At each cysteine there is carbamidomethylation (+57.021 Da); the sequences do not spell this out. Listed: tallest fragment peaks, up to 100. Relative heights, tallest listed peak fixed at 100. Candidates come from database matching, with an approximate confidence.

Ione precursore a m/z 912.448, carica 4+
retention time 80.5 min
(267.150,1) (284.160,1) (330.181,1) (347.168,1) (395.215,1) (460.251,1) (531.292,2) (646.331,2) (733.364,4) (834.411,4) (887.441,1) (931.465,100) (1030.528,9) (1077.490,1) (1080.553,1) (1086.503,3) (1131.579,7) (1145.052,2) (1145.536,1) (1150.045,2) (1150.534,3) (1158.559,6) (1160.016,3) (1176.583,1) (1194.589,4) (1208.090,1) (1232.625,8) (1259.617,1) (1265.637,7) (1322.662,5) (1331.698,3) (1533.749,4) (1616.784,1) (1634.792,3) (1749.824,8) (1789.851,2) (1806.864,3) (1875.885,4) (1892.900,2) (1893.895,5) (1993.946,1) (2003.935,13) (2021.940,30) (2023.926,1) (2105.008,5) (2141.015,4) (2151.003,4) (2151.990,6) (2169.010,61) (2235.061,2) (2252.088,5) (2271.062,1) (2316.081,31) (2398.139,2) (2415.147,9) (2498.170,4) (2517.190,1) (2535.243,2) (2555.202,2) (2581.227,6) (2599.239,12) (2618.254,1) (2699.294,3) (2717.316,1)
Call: HTRPGLLSM(ox)ANAGPNTN(deam)GSQFFVTTVPTSWLDGR
Confidence in the match: 0.80
Close rivals: HTRP(ox)GLLSMANAGPNTN(deam)GSQFFVTTVPTSWLDGR 0.15
Observed mass: 3645.763 Da
Labelled peaks, taking the likeliest candidate: 931.465 y8; 2169.010 b21; 2316.081 b22; 2021.940 b20; 2003.935 b20-H2O; 2599.239 b25-H2O; 2415.147 b23; 1030.528 y9; 1232.625 y11; 1749.824 b17; 1265.637 b12; 1131.579 y10; 1158.559 b22^2; 2151.990 b21-NH3; 1322.662 b13; 1893.895 b19; 2252.088 b22-CH4SO; 2105.008 b21-CH4SO; 733.364 y6; 1875.885 b19-H2O; 1194.589 b11; 2498.170 b24-H2O; 2141.015 a21; 1533.749 b15; 2151.003 b21-H2O; 834.411 y7; 1634.792 b16; 1806.864 b18; 1331.698 y12; 2699.294 b26-NH3; 2398.139 b23-NH3; 1789.851 b18-NH3; 646.331 y5; 1150.045 b22-NH3^2; 395.215 b3; 1616.784 b16-H2O; 1080.553 b10; 1176.583 b11-H2O; 347.168 y3; 1993.946 a20; 1208.090 b23^2; 460.251 y4

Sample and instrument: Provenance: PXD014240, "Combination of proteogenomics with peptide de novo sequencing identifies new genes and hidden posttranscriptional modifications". Sample species: Sordaria macrospora. Sample details: strain: R19027 (wild type); genotype: wild type; genome: PRJNA391581; material: mycelium; time: 7 days; medium: BMM liquid medium; method: trypsin digestion, pH 8. Peptides were produced with trypsin as the protease.